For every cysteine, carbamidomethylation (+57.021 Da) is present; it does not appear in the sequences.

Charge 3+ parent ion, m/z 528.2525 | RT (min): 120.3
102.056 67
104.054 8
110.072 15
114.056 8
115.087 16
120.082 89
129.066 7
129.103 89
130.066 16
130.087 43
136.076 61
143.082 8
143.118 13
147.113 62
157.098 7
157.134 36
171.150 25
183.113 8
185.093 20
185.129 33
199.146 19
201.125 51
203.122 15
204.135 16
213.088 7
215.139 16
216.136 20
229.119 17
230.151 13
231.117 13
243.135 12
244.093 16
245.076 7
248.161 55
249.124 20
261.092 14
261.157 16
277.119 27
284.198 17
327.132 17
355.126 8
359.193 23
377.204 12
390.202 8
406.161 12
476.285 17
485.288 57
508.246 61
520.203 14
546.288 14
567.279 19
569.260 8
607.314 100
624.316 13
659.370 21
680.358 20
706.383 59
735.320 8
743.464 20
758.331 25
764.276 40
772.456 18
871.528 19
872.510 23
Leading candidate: FEENEDIVVMETK
Match confidence: 99%
Alternatives: none
Molecular formula: C68H107N15O26S | Error: +7.8 ppm | Matched intensity: 48% | Cleavages seen: 10 of 12 | Protein match: Inositol 1,4,5-trisphosphate-gated calcium channel ITPR3 (ITPR3, Q14573) | Protein's organism: Homo sapiens | Neutral mass: 1581.736 Da | Order not fixed by the main ion series: F1-E2, E5-D6
Fragment annotation:
102.056 67 E immonium
104.054 8 M immonium
110.072 15 unassigned
114.056 8 unassigned
115.087 16 unassigned
120.082 89 F immonium
129.066 7 unassigned
129.103 89 y1-18
130.066 16 unassigned
130.087 43 y1-17
136.076 61 unassigned
143.082 8 unassigned
143.118 13 unassigned
147.113 62 y1
157.098 7 unassigned
157.134 36 unassigned
171.150 25 unassigned
183.113 8 unassigned
185.093 20 unassigned
185.129 33 unassigned
199.146 19 unassigned
201.125 51 unassigned
203.122 15 unassigned
204.135 16 unassigned
213.088 7 unassigned
215.139 16 unassigned
216.136 20 unassigned
229.119 17 unassigned
230.151 13 y2-18
231.117 13 unassigned
243.135 12 unassigned
244.093 16 unassigned
245.076 7 unassigned
248.161 55 y2
249.124 20 a2
261.092 14 unassigned
261.157 16 unassigned
277.119 27 b2
284.198 17 unassigned
327.132 17 unassigned
355.126 8 unassigned
359.193 23 y3-18
377.204 12 y3
390.202 8 unassigned
406.161 12 b3
476.285 17 unassigned
485.288 57 unassigned
508.246 61 y4
520.203 14 b4
546.288 14 unassigned
567.279 19 unassigned
569.260 8 unassigned
607.314 100 y5
624.316 13 unassigned
659.370 21 unassigned
680.358 20 unassigned
706.383 59 y6
735.320 8 unassigned
743.464 20 unassigned
758.331 25 unassigned
764.276 40 b6
772.456 18 unassigned
871.528 19 unassigned
872.510 23 unassigned

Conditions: organism=Homo sapiens. Experimental condition: material: colorectal tissue, microdissected cells (FFPE); clinical group: adenoma. Protein cleavage by trypsin. The fragments were produced by HCD.